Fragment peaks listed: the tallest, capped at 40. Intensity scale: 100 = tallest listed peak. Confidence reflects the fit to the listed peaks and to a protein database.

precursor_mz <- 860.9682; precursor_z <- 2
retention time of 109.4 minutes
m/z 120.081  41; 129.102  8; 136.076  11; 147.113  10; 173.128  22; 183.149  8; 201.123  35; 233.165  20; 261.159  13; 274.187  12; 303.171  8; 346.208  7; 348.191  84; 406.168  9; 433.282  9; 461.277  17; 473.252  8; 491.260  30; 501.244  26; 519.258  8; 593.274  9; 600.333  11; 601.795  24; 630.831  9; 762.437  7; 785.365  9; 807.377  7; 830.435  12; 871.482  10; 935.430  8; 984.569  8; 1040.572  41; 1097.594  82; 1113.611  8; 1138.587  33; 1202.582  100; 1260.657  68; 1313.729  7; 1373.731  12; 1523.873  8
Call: SIFIYGPINQELAQK (99%)
PTMs: none
Molecular formula: C80H125N19O23
Calculated mass: 1719.9196 Da
Mass error: +1.3 ppm
Share of listed intensity explained: 58%
Bonds covered: 8 of 14
Neutral mass: 1719.922 Da
Order taken from the database: S1-I2, P7-I8, N9-L12, A13-Q14
Fragment annotation: 120.081 is imm. F | 129.102 is y1-H2O | 136.076 is imm. Y | 147.113 is y1 | 173.128 is a2 | 201.123 is b2 | 233.165 is IF-CO internal | 261.159 is IF internal | 346.208 is y3 | 348.191 is b3 | 433.282 is a4 | 461.277 is b4 | 630.831 is y11^2+ | 830.435 is y7 | 1040.572 is y9 | 1097.594 is y10 | 1260.657 is y11 | 1373.731 is y12
Apparently also in the isolation window: GSGFGIPGIQVDGM(ox)DVR [z=2] - 274.187 is y2 | 406.168 is b5 | 519.258 is b6 | 593.274 is y5 | 935.430 is y8 | 1202.582 is y11

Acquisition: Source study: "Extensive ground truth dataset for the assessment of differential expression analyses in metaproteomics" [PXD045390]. The peptides come from proteins digested with trypsin. Mass spectrometer: Orbitrap Exploris 480. Fragmentation method: HCD.